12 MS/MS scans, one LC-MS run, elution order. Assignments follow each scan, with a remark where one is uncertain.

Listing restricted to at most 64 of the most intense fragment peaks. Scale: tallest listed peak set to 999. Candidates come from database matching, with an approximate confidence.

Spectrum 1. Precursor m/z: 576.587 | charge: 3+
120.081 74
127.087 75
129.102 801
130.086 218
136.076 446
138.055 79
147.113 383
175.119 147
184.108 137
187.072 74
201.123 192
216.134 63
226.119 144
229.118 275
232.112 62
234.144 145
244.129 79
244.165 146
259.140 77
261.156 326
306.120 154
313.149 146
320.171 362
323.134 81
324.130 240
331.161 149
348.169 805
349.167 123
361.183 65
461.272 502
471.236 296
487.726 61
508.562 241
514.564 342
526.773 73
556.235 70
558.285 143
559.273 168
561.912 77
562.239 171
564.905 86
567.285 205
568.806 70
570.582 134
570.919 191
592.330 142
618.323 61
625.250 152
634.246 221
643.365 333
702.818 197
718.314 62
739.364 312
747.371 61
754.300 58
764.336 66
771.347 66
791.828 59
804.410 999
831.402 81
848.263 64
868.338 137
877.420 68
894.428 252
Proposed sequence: no peptide assigned

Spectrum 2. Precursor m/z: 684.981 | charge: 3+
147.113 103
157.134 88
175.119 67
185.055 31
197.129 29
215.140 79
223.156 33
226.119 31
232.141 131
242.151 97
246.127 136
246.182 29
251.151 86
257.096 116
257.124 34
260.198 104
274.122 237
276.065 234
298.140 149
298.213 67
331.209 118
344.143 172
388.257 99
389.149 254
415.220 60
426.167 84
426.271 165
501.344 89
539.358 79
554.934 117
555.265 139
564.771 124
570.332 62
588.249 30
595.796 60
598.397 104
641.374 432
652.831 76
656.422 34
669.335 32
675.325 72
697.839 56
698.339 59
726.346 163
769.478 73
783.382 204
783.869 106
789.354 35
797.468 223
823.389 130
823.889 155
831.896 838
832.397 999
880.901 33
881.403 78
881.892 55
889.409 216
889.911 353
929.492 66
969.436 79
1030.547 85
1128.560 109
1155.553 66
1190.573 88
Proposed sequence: LC[Carbamidomethyl]DPNGGFC[Carbamidomethyl]TC[Carbamidomethyl]KPNVVGR at M+2
Probability: 0.98
PTMs: carbamidomethylation on C2, carbamidomethylation on C9 and carbamidomethylation on C11; Calculated mass: 2049.9183 Da; Stretches of unproven order: P4-N5, P13-V15
Annotation: y1 (175.119) | y2 (232.141) | a2 (246.127) | b2 (274.122) | internal C[Carbamidomethyl]D (276.065) | y3 (331.209) | b3 (389.149) | y15³⁺ (554.934) | y15³⁺ M+1 (555.265) | y10²⁺ (595.796) | y6 (641.374) | y11²⁺ (669.335) | y12²⁺ (697.839) | y12²⁺ M+1 (698.339) | y13²⁺ (726.346) | y7 (769.478) | y15-NH3²⁺ (823.389) | y15-NH3²⁺ M+1 (823.889) | y15²⁺ (831.896) | y15²⁺ M+1 (832.397) | y16-NH3²⁺ (880.901) | y16-NH3²⁺ M+1 (881.403) | y16²⁺ (889.409) | y16²⁺ M+1 (889.911) | y8 (929.492) | y17²⁺ (969.436) | y9 (1030.547) | y10 (1190.573)

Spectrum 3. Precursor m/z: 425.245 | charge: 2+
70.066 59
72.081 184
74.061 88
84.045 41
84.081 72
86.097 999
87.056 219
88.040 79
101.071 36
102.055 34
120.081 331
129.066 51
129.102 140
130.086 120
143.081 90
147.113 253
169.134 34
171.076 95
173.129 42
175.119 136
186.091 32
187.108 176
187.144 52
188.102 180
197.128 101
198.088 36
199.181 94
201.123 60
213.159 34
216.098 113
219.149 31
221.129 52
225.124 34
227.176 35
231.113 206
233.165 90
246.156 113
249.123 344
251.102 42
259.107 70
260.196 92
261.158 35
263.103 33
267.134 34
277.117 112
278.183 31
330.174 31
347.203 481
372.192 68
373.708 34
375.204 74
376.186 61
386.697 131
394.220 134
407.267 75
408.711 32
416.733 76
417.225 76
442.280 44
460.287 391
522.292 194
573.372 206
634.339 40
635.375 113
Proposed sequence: TNINFLK
Probability: 0.35
Alternatives: VPLMFGGK at M+1 (confidence 0.20)
Annotation, assuming the first: a1 (74.061) | imm K-NH3 (84.081) | imm L/I (86.097) | imm N (87.056) | imm F (120.081) | y1-H2O (129.102) | y1-NH3 (130.086) | y1 (147.113) | a2 (188.102) | b2-H2O (198.088) | b2 (216.098) | y2 (260.196) | y4²⁺ (261.158) | internal INF (375.204) | y3 (407.267) | parent-NH3²⁺ (416.733)

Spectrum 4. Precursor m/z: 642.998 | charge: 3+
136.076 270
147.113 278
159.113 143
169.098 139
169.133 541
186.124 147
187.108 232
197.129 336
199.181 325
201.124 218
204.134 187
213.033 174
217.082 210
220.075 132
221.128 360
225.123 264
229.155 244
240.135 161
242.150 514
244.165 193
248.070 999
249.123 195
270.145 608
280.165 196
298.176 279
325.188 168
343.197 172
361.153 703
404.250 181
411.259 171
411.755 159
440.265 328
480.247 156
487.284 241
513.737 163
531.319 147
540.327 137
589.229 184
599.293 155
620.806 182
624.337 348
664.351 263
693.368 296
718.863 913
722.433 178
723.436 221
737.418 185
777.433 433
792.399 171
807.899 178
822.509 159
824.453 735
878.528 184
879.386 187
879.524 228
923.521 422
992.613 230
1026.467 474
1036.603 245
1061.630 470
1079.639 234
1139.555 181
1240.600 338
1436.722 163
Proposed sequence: LQTFPVTIFC[Carbamidomethyl]SENNKK at M+1
Probability: 0.99
PTMs: carbamidomethylation on C10; Calculated mass: 1924.9717 Da; Stretches of unproven order: L1-Q2, P5-V6, F9-K15
Annotation: y1 (147.113) | b2-NH3 (225.123) | b2 (242.150) | internal PVT-H2O (280.165) | internal PVT (298.176) | b3-H2O (325.188) | b3 (343.197) | internal PVTI (411.259) | y8²⁺ (513.737) | y10²⁺ (620.806) | y12²⁺ (718.863) | y13²⁺ (792.399) | y8 (1026.467) | y9 (1139.555) | y10 (1240.600) | y12 (1436.722)

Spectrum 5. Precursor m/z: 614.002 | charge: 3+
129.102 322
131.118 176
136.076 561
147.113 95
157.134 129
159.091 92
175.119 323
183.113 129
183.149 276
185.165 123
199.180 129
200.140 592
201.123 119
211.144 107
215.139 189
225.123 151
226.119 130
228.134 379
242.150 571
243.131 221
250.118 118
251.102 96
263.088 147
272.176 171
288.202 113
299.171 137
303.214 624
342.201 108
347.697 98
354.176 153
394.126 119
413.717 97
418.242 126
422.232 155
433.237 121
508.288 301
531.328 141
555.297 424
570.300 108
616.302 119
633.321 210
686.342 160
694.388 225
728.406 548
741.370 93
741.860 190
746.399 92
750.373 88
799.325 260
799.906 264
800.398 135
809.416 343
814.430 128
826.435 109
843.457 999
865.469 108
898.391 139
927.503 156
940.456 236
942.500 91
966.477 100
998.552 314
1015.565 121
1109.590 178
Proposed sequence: IEVVEQQAVPISEEIR at M+1
Probability: 0.99
PTMs: none; Calculated mass: 1837.9785 Da; Stretches of unproven order: I1-E2, V4-Q7, A8-V9, S12-E14
Annotation: y1 (175.119) | a2 (215.139) | b2-H2O (225.123) | b2 (243.131) | y2 (288.202) | internal QAV (299.171) | b3 (342.201) | y7-NH3²⁺ (413.717) | y7²⁺ (422.232) | y5 (633.321) | y6 (746.399) | b7 (826.435) | y7 (843.457)

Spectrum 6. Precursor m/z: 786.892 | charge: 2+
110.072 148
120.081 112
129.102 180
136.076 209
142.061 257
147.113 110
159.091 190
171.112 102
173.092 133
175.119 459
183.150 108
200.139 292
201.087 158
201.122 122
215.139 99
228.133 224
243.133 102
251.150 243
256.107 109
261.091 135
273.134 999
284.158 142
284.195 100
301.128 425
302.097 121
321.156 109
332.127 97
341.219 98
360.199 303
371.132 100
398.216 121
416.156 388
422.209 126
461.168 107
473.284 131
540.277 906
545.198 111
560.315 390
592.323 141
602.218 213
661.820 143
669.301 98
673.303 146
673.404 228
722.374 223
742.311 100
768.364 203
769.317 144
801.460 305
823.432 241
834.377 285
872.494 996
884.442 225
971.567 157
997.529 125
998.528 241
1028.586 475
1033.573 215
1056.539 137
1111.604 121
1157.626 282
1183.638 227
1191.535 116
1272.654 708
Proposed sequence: [Carbamidomethyl]-GWDEGVAQLSIGQR
Probability: 0.70
Annotation: imm W (159.091) | internal VA (171.112) | y1 (175.119) | internal LS (201.122) | internal GVA (228.133) | a2 (273.134) | b2 (301.128) | internal DEG (302.097) | y3 (360.199) | b3 (416.156) | y4 (473.284) | b4 (545.198) | y5 (560.315) | b5 (602.218) | y6 (673.404) | y7 (801.460) | y8 (872.494) | y9 (971.567) | y10 (1028.586) | y11 (1157.626) | y12 (1272.654)

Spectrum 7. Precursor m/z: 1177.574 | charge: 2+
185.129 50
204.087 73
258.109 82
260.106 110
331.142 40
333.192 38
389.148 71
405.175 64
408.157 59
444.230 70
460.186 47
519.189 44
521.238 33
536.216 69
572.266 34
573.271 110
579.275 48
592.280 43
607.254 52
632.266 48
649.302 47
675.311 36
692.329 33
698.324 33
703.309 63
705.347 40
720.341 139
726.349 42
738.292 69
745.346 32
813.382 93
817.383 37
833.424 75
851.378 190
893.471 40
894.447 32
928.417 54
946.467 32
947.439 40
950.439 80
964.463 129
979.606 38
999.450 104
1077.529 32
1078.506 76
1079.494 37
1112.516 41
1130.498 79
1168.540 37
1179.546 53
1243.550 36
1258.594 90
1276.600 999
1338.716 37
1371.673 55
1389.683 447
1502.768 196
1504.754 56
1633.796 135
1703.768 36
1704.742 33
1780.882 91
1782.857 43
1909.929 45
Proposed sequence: LAMQEFMILPTGAHSFTEAMK at M+1
Probability: 0.99
PTMs: none; Calculated mass: 2352.1316 Da; Stretches of unproven order: L1-A2, M3-Q4, G12-A13, T17-K21
Annotation: b2 (185.129) | internal QE (258.109) | internal MQ (260.106) | internal AMQ (331.142) | internal MQE (389.148) | internal QEF (405.175) | internal EFM (408.157) | b4 (444.230) | internal AMQE (460.186) | internal MQEF (536.216) | b5 (573.271) | y5 (579.275) | b6-NH3 (703.309) | b6 (720.341) | y6 (726.349) | y7 (813.382) | b7 (851.378) | b8-H2O (946.467) | b8-NH3 (947.439) | y8 (950.439) | b8 (964.463) | y10 (1078.506) | y11 (1179.546) | y12-H2O (1258.594) | y12 (1276.600) | y13-H2O (1371.673) | y13 (1389.683) | y14 (1502.768) | y15 (1633.796) | y16 (1780.882) | y17 (1909.929)

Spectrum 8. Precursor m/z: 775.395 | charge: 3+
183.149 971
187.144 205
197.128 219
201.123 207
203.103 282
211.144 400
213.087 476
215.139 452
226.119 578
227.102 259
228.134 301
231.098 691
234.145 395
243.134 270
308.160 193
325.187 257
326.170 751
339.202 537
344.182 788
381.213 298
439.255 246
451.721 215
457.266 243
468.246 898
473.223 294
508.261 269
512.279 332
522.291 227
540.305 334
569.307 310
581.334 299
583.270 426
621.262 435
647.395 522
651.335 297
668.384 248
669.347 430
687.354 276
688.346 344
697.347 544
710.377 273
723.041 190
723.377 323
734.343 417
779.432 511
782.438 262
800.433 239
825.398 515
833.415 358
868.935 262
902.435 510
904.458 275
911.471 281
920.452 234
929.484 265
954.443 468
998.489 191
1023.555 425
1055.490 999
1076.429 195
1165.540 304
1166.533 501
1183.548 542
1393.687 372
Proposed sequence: ETLLTEIEPIQTEDEISFSK at M+2
Probability: 0.99
PTMs: none; Calculated mass: 2321.1526 Da; Stretches of unproven order: E1-T2, T5-E6, I7-E8, P9-I10, S19-K20
Annotation: internal PI-CO (183.149) | internal TL-CO (187.144) | internal TL-H2O (197.128) | internal IS (201.123) | a2 (203.103) | internal PI (211.144) | b2-H2O (213.087) | internal TL (215.139) | internal EP (227.102) | b2 (231.098) | y2 (234.145) | internal EI (243.134) | b3-H2O (326.170) | internal PIQ (339.202) | b3 (344.182) | y3 (381.213) | b4-H2O (439.255) | b4 (457.266) | y4 (468.246) | internal TEIE (473.223) | b5-H2O (540.305) | y5 (581.334) | y10-H2O²⁺ (583.270) | b6-H2O (669.347) | b6 (687.354) | y12-H2O²⁺ (688.346) | y12²⁺ (697.347) | y6 (710.377) | y7 (825.398) | b8-H2O (911.471) | b8 (929.484) | y8 (954.443) | y9 (1055.490) | y10-H2O (1165.540) | y10-NH3 (1166.533) | y10 (1183.548) | y12 (1393.687)

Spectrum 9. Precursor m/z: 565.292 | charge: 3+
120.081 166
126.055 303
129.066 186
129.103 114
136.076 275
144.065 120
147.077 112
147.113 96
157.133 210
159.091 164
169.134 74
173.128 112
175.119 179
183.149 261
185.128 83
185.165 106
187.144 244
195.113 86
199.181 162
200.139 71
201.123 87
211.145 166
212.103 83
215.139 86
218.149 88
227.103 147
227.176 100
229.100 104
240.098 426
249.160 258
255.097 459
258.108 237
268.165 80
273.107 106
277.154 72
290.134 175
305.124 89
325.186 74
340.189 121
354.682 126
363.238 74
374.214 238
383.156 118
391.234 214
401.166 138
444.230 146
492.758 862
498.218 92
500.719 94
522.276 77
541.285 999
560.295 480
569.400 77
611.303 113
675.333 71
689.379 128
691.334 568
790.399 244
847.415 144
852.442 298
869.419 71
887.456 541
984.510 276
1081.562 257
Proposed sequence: not identified

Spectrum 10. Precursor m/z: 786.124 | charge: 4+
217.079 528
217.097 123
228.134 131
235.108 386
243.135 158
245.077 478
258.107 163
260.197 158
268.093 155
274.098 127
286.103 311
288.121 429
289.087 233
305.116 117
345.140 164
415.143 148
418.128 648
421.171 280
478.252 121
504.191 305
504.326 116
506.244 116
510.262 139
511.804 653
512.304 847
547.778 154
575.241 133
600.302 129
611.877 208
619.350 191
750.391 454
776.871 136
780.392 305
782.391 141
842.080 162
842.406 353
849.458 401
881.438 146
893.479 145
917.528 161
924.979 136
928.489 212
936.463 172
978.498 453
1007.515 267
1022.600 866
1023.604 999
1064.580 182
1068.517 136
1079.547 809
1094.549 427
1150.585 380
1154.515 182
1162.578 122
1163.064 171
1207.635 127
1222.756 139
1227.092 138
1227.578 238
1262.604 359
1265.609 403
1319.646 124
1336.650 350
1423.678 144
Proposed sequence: DTSEAIAEDVTHPFQEYLSNIENDFKK at M+1
Probability: 0.90
PTMs: none; Calculated mass: 3139.4622 Da; Stretches of unproven order: D1-T2, S3-A5, D9-H12, P13-Y17, E22-K27
Annotation: b2 (217.079) | b3-H2O (286.103) | internal SEA (288.121) | b4-H2O (415.143) | internal QEY (421.171) | b5 (504.191) | y9²⁺ (547.778) | y6 (780.392) | y21³⁺ (842.080) | y7 (893.479) | y15²⁺ (936.463) | y8 (1007.515) | y9 (1094.549) | y19²⁺ (1162.578) | y10 (1207.635) | y20²⁺ (1227.092) | y21²⁺ (1262.604)

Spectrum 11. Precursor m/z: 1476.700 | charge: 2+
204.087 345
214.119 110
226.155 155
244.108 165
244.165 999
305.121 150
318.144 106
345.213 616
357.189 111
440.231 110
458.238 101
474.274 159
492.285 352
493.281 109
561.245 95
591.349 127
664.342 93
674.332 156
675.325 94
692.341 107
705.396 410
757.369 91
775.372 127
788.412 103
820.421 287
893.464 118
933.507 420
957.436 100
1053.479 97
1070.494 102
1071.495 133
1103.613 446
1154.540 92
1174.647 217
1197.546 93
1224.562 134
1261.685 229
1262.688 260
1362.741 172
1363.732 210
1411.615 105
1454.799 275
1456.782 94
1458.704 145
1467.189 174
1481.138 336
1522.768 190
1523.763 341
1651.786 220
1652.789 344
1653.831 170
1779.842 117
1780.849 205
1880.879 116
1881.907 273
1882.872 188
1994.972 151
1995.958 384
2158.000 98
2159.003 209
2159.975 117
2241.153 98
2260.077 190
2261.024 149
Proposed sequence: WGLTSFTYNTQEC[Carbamidomethyl]TSAGILDNVFTPK at M+2
Probability: 0.65
Alternatives: WGLTSFTYNTQ[Deamidated]EC[Carbamidomethyl]TSAGILDNVFTPK at M+1 (confidence 0.30)
Annotation, assuming the first: internal NV (214.119) | y2-H2O (226.155) | b2 (244.108) | y2 (244.165) | y3 (345.213) | b3 (357.189) | b4-H2O (440.231) | b4 (458.238) | y4-H2O (474.274) | y4 (492.285) | y5 (591.349) | a6 (664.342) | b6-H2O (674.332) | b6 (692.341) | y6 (705.396) | b7-H2O (775.372) | y7 (820.421) | y8 (933.507) | b9-NH3 (1053.479) | b9 (1070.494) | b9 M+1 (1071.495) | y10 (1103.613) | y11 (1174.647) | y12 (1261.685) | y12 M+1 (1262.688) | y13 (1362.741) | b12-NH3 (1411.615) | parent-NH3²⁺ (1467.189) | y14 (1522.768) | y14 M+1 (1523.763) | y15 (1651.786) | y15 M+1 (1652.789) | y16 (1779.842) | y16 M+1 (1780.849) | y17 (1880.879) | y18 (1994.972) | y18 M+1 (1995.958) | y19 (2158.000) | y19 M+1 (2159.003)

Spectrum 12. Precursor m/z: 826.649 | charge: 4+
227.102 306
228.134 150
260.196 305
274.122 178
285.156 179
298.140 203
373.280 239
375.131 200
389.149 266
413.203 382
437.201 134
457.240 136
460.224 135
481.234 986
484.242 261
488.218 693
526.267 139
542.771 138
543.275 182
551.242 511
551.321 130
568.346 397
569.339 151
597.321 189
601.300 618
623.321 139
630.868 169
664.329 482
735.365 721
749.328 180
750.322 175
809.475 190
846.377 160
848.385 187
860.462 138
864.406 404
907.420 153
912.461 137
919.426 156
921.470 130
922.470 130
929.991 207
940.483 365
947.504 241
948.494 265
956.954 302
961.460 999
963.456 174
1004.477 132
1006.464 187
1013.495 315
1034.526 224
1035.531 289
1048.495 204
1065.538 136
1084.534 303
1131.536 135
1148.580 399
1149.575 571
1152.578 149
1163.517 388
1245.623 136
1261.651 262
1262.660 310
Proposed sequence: LGSQASGEGTGMLDVLHC[Carbamidomethyl]VLIDSPEALNMMR at M+2
Probability: 0.90
PTMs: carbamidomethylation on C18; Calculated mass: 3300.5611 Da; Stretches of unproven order: L1-A5, S6-G7, E8-C18, M29-R31
Annotation: internal PEA (298.140) | internal IDSP (413.203) | y3 (437.201) | b5 (457.240) | y8²⁺ (481.234) | b6-H2O (526.267) | y4 (551.242) | b7 (601.300) | y5 (664.329) | y6 (735.365) | y7 (864.406) | b18²⁺ (907.420) | b19²⁺ (956.954) | y8 (961.460) | b20-H2O²⁺ (1004.477) | b20²⁺ (1013.495) | y9 (1048.495) | y10 (1163.517)

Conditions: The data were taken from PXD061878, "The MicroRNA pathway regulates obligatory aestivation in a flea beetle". Taxonomy: Psylliodes chrysocephalus. Sample details: material: whole body, adult females (pool of 4). The protease used was trypsin. Setup: Q Exactive, HCD.